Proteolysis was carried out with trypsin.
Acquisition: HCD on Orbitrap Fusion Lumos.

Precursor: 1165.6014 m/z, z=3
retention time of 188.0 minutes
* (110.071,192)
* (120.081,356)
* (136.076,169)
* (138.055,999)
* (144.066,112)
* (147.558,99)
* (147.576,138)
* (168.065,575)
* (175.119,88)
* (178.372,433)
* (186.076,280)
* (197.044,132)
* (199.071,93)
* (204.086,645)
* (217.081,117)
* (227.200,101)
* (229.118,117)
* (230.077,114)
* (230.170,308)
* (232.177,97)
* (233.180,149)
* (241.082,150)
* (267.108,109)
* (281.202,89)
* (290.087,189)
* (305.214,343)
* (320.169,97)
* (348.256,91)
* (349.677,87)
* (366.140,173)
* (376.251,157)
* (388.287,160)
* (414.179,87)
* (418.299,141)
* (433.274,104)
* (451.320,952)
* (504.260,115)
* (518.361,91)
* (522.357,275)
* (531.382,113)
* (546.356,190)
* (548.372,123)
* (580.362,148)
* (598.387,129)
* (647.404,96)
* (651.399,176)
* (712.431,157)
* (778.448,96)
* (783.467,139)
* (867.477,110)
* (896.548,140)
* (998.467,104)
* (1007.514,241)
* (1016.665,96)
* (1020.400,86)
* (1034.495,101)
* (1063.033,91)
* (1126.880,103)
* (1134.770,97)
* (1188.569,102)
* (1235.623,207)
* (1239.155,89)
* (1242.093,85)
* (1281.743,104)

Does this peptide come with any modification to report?
Yes, it carries a TMTpro tag on the N-terminus and a TMTpro tag on K26.

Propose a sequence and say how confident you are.
[TMTpro]-AGLTMNDIDAFEFHEAFSGQILANFK[TMTpro] (very strong)

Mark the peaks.
451.320: y1 | 120.081: immonium F | 305.214: tag ion | 1007.514: b7 | 1235.623: b9 | 110.071: immonium H | 546.356: b3 | 376.251: b1 | 712.431: y3 | 896.548: y5 | 783.467: y4 | 598.387: y2 | 998.467: b15++ | 1281.743: y9 | 433.274: b2 | 778.448: b5 | 647.404: b4 | 518.361: a3 | 348.256: a1 | 414.179: int. EFH

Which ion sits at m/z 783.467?
m/z 783.467 represents y4, namely the last 4 residues (ANFK), charge 1+.

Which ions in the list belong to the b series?
b1, b2, b3, b4, b5, b7, b9 and b15.

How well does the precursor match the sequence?
The m/z should be 1165.6019 in theory, so the error is -0.4 ppm.